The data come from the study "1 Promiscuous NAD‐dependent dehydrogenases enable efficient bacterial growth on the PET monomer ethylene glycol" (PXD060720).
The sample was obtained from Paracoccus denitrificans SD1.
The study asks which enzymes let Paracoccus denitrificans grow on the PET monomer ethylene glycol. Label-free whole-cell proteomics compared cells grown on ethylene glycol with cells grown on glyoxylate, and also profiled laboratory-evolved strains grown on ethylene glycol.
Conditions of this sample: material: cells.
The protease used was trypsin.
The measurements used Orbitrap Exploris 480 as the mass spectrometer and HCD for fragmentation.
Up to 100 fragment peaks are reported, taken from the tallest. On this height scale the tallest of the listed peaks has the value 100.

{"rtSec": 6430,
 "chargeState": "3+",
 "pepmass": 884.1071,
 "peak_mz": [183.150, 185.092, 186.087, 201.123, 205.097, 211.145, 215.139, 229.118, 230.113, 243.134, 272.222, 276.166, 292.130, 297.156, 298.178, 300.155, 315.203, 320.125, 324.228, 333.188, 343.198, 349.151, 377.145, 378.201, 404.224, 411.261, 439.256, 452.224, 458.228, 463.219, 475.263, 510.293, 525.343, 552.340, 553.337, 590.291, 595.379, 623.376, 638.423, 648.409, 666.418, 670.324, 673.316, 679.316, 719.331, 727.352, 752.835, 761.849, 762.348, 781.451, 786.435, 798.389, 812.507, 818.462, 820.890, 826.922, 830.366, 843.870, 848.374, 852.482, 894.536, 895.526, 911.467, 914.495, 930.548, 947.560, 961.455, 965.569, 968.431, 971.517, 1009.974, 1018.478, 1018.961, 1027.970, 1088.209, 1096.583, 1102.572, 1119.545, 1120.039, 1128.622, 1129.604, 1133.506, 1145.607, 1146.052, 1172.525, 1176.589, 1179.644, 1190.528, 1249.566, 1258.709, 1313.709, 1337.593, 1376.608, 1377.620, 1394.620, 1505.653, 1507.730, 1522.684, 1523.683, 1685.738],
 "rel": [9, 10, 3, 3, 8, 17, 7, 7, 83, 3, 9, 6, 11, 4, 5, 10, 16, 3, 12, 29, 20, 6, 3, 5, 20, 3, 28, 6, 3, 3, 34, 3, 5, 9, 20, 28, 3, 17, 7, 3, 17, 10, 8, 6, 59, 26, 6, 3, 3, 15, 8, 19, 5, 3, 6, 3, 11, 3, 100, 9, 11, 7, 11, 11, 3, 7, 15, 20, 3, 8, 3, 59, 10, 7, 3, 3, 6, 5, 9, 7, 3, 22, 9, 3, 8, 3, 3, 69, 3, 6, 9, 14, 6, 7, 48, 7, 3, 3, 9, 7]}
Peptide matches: {"TGALPLIDLAYQGFGDGLEEDAAGTR": "near certain, 99%"}
Monoisotopic mass: 2649.2922 Da; Protein match: Aromatic-amino-acid aminotransferase (tyrB, P95468); Precursor neutral mass: 2649.299 Da; Stretches of unproven order: T1-A3, P5-L6, T25-R26
Peaks accounted for:
y2: 276.166
y3: 333.188
y4: 404.224
y5: 475.263
y6: 590.291
y7: 719.331
y8: 848.374
y9: 961.455
y10: 1018.478
y11: 1133.506
y12: 1190.528
y13: 1337.593
y14: 1394.620
y15: 1522.684
y15++: 761.849
y16: 1685.738
b3: 230.113
b4: 343.198
b6: 553.337
b7: 666.418
b8: 781.451
b9: 894.536
b10: 965.569
b11: 1128.622
b13: 1313.709
y8-H2O: 830.366
y12-H2O: 1172.525
y14-H2O: 1376.608
y15-NH3: 1505.653
y15-H2O++: 752.835
y22-NH3++: 1146.052
b7-H2O: 648.409
b10-H2O: 947.560
a4: 315.203
a6: 525.343
a7: 638.423
internal LP-CO: 183.150
internal QG: 186.087
internal ID-CO: 201.123
internal GF: 205.097
internal LP: 211.145
internal LE-CO: 215.139
internal ID: 229.118
internal LE: 243.134
internal YQ: 292.130
internal DLA: 300.155
internal FGD: 320.125
internal LPL: 324.228
internal YQG: 349.151
internal GFGD: 377.145
internal PLID: 439.256
internal DLAY: 463.219
internal PLIDL: 552.340
internal PLIDLA: 623.376
y15++ 13C: 762.348
y14-H2O 13C: 1377.620